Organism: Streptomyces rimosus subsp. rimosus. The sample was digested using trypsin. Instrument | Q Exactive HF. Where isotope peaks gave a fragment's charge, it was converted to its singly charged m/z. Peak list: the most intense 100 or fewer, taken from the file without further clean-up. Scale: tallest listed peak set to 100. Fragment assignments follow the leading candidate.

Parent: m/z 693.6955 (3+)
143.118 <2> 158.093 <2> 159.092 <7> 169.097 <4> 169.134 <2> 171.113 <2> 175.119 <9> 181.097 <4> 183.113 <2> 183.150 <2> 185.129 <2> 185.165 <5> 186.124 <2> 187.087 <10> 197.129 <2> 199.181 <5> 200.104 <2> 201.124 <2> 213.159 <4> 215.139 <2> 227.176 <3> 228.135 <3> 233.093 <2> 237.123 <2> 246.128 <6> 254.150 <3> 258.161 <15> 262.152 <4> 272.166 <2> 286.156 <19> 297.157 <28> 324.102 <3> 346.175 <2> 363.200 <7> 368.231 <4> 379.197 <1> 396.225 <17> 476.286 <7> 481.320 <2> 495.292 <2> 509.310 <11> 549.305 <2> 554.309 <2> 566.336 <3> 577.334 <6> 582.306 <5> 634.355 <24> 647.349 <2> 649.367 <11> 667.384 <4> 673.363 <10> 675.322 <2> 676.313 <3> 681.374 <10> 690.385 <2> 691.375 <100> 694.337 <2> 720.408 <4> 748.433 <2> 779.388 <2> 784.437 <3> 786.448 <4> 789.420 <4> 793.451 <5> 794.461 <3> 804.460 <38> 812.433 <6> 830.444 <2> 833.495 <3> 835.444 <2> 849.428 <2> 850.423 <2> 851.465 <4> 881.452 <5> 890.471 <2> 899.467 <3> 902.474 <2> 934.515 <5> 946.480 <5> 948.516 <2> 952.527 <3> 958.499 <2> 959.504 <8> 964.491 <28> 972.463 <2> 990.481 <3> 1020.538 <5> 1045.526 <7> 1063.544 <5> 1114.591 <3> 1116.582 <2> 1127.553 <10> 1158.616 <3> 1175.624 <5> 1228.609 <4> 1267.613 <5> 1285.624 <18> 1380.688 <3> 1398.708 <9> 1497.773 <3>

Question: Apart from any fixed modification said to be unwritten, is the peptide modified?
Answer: Yes: carbamidomethylation on C11.

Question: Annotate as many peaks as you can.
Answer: y1 +R (175.12) | y2 +S (262.15) | y3 +T (363.20) | y4 +L (476.29) | y5 +T (577.33) | y6 +G (634.36) | y7 +G (691.38) | y8 +L (804.46) | y9 +C[+57.0215] (964.49) | y10 +Y (1127.55) | y11 +T (1228.61) | y12 +G (1285.62) | y13 +L (1398.71) | y14 +V (1497.77) | b2 +VW (286.16) | b5 +PAQ (582.31) | b6 +V (681.37) | b9 +LGT (952.53) | y1-NH3 (158.09) | y3-NH3 (346.18) | y7-H2O (673.36) | y8-H2O (786.45) | y9-H2O (946.48) | y12-H2O (1267.61) | y13-H2O (1380.69) | b9-H2O (934.52) | a2 (258.16) | a5 (554.31) | LG-CO internal (143.12) | PA internal (169.10) | LG internal (171.11) | VL-CO internal (185.17) | TL-H2O internal (197.13) | AQ internal (200.10) | VL internal (213.16) | TL internal (215.14) | QV internal (228.14) | PAQ internal (297.16) | YC[+57.0215] internal (324.10) | PAQV internal (396.23) | PAQVL internal (509.31) | imm. W (159.09)

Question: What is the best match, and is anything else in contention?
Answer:
1) VWPAQVLGTYC[+57.0215]LGGTLTSR: near certain, 99%

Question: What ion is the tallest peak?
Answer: The peak at m/z 691.375 is y7: the last 7 residues (GGTLTSR), charge 1+.

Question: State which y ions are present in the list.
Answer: y1, y2, y3, y4, y5, y6, y7, y8, y9, y10, y11, y12, y13 and y14.

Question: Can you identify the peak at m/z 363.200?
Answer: The peak at m/z 363.200 belongs to y3, i.e. the last 3 residues (TSR), charge 1+.

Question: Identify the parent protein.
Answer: Peptidase M16 inactive domain protein (SRIMR7_10005, A0ABY3YWU7), residues 282 to 300.